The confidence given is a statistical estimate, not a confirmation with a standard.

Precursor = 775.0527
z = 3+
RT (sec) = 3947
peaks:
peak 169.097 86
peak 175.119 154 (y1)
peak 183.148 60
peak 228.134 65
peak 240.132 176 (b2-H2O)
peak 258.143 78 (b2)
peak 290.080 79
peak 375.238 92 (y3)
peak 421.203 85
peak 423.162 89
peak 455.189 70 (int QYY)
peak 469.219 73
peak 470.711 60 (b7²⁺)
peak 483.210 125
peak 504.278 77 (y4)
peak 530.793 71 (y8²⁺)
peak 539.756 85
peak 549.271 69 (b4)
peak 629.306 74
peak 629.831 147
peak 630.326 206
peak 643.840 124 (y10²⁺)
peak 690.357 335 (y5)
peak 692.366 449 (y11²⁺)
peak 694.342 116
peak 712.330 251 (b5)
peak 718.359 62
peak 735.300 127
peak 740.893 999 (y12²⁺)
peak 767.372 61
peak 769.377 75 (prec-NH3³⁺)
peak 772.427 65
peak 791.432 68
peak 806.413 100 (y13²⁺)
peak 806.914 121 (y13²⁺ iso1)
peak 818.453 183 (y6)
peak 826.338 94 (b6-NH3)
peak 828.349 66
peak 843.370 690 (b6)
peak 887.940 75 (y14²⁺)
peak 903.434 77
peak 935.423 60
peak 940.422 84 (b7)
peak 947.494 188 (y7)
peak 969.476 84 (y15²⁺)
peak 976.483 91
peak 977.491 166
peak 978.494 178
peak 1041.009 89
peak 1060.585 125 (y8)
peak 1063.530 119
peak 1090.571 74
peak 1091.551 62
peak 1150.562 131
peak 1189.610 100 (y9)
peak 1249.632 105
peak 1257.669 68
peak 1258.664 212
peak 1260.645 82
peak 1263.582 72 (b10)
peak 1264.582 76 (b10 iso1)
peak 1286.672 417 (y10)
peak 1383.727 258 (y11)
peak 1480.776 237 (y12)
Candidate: KEQYYMPPPELEKWESIR
P(correct): 99%
Modified residues: none
Chemical formula: C107H159N25O31S
Error: +0.4 ppm
Bonds covered: 15 of 17
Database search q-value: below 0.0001
Source protein: Sodium/potassium-transporting ATPase subunit beta-2 (100120521, A0A7M7G561)
Location: 5-22
Species: Nasonia vitripennis
Residues whose order the peaks leave open: K1-E2, S16-I17

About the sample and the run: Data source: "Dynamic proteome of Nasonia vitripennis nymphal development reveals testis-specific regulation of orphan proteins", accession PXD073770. Species: Nasonia vitripennis. The sample was digested using trypsin. Spectra were acquired on Q Exactive HF.